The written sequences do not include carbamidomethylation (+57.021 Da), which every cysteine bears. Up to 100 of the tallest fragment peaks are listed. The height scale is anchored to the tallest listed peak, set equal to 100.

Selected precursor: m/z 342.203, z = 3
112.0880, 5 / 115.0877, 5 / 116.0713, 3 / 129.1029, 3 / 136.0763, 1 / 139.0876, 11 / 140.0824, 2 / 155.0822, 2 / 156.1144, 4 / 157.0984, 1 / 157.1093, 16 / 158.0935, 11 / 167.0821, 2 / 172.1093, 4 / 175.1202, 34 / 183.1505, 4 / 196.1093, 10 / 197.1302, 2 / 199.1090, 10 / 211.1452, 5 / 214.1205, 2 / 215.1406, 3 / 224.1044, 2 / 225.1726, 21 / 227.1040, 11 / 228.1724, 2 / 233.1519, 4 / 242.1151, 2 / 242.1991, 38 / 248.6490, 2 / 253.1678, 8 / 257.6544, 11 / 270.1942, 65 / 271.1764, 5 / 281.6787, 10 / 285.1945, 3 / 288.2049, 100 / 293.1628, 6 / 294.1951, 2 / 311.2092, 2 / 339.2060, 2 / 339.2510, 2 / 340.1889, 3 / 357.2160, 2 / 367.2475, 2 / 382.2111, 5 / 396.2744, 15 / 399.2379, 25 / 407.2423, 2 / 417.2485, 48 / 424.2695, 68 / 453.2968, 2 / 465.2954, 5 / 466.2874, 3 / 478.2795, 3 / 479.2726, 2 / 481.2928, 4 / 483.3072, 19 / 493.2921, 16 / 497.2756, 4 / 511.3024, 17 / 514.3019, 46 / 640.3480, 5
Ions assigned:
175.12: y1 +R
288.20: y2 +I
417.25: y3 +E
514.30: y4 +P
257.65: y4 2+
270.19: b2 +RI
367.25: b3 +P
424.27: b4 +G
511.30: b5 +S
157.11: y1-H2O
158.09: y1-NH3
271.18: y2-NH3
399.24: y3-H2O
497.28: y4-NH3
248.65: y4-H2O 2+
640.35: y6-H2O
253.17: b2-NH3
407.24: b4-NH3
493.29: b5-H2O
242.20: a2
339.25: a3
396.27: a4
483.31: a5
155.08: int. PG
183.15: int. IP-CO
199.11: int. PE-CO
211.15: int. IP
224.10: int. PGS-H2O
227.10: int. PE
242.12: int. PGS
340.19: int. PEI
112.09: imm R-NH3
Candidates, best first:
  RIPGSPEIR, 99%
Modified residues: none
Elemental formula: C44H77N15O13
Source protein: Insulin-like growth factor-binding protein 1 (IGFBP1, P08833)
Location: 238-246
Measured neutral mass: 1023.587 Da

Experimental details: Derived from Homo sapiens. Digestion protease: trypsin. Fragmented by HCD.